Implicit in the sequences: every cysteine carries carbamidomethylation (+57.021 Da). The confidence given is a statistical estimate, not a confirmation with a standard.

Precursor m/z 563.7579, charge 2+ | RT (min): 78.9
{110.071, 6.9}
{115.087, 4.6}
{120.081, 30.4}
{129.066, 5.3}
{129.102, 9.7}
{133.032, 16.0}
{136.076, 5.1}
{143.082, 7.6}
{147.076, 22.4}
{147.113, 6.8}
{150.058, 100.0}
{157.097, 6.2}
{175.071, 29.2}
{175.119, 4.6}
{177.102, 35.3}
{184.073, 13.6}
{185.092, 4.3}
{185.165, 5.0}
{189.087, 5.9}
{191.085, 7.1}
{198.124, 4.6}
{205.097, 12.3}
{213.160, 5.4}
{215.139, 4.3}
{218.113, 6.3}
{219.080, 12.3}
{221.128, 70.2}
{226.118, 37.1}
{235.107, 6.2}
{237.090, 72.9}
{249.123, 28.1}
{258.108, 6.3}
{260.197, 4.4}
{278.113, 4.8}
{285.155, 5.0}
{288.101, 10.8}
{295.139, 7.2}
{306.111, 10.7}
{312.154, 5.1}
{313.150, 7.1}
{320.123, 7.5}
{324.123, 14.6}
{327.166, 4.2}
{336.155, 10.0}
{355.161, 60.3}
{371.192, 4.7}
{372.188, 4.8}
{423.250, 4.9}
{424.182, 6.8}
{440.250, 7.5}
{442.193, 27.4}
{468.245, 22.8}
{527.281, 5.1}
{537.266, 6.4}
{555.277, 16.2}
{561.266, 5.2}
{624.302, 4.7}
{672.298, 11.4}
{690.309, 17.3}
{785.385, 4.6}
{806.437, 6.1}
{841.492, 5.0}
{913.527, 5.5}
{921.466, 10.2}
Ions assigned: {"immonium F": 120.081, "internal SS-CO": 147.076, "y1": 150.058, "internal SP-CO": 157.097, "internal SS": 175.071, "internal SP": 185.092, "internal PQ-CO": 198.124, "y2-H2O": 219.080, "a2": 221.128, "internal PQ": 226.118, "internal FS": 235.107, "y2": 237.090, "b2": 249.123, "internal QE": 258.108, "internal SPQ-H2O": 295.139, "y3-H2O": 306.111, "internal SPQ": 313.150, "y3": 324.123, "b3": 336.155, "internal PQE": 355.161, "internal QEI": 371.192, "internal SPQE": 442.193, "internal PQEI": 468.245, "internal PQEIS": 555.277, "b5": 561.266, "b6-H2O": 672.298, "b6": 690.309, "b7-H2O": 785.385}
Peptide candidates:
  TFSPQEISSM (99%)
Formula: C48H75N11O18S
Monoisotopic mass: 1125.5012 Da
Precursor mass error: +0.0 ppm
Intensity explained: 71%
Bond coverage: 7 of 9
Measured neutral mass: 1125.501 Da
Cleavage: one end was not made by the enzyme

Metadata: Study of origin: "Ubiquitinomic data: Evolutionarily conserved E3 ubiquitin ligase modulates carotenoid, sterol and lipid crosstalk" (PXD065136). The sample was obtained from Phaffia rhodozyma. Sample details: strain: CBS 6938; material: cells; time: 12 h culture; extract: K-ε-GG ubiquitin remnant peptide enrichment. The proteins had been digested by trypsin. Instrument: Q Exactive HF-X, HCD.